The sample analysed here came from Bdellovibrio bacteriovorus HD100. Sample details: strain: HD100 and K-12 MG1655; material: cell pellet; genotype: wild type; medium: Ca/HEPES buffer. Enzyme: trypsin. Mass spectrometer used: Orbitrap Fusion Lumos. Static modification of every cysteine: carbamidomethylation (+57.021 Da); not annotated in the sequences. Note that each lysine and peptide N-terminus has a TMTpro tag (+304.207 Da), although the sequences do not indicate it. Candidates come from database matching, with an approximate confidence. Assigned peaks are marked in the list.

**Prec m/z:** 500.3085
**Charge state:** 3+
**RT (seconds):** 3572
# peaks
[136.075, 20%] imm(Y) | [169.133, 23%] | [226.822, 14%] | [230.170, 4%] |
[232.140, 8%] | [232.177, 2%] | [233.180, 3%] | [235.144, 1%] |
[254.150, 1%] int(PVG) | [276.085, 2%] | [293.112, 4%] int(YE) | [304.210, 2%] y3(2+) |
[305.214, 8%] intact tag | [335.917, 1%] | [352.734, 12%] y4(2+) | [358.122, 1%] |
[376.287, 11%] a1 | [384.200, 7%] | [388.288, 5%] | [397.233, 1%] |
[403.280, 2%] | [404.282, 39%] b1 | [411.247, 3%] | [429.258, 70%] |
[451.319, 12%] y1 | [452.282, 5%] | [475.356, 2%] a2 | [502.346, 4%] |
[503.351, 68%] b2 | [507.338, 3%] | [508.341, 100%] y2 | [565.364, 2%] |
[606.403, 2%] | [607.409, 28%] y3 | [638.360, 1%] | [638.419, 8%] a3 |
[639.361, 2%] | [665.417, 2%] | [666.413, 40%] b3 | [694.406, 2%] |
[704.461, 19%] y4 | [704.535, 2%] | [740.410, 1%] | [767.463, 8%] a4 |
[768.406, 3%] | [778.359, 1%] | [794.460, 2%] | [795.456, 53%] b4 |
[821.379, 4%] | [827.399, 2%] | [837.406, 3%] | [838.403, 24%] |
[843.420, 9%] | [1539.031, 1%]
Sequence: VVYEPVGK, 99%
Elemental formula: C58[13C]14H117N11[15N]4O18
Mass error: -1.0 ppm
Matched intensity: 66%
From protein: mannose-1-phosphate guanylyltransferase (manC, Q6MJ44)
Position in protein: 80-87
Organism: Bdellovibrio bacteriovorus
Precursor neutral mass: 1497.904 Da